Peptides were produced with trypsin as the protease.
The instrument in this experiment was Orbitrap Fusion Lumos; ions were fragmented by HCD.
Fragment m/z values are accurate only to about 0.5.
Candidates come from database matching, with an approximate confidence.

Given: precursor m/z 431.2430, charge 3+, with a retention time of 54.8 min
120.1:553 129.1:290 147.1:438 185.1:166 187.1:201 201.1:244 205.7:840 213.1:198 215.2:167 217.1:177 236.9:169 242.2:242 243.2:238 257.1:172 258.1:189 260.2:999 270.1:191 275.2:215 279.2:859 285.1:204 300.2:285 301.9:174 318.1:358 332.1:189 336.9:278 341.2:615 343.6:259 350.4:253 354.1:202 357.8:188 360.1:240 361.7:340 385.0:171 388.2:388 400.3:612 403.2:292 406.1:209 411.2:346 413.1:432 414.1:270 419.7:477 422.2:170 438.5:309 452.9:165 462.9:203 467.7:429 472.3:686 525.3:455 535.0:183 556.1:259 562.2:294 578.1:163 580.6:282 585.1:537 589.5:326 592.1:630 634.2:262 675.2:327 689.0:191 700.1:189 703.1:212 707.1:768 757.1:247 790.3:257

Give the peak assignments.
  147.1 y1
  275.2 y2
  388.2 y3
  592.1 y5
  707.1 y6
  354.1 y6^2
  270.1 b2
  341.2 b3
  585.1 b5
  452.9 b8^2
  257.1 y2-H2O
  258.1 y2-NH3
  242.2 a2
  120.1 F immonium

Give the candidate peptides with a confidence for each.
LRAPFDGFIQK (prob. 99%)

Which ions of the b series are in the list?
b2, b3, b5 and b8.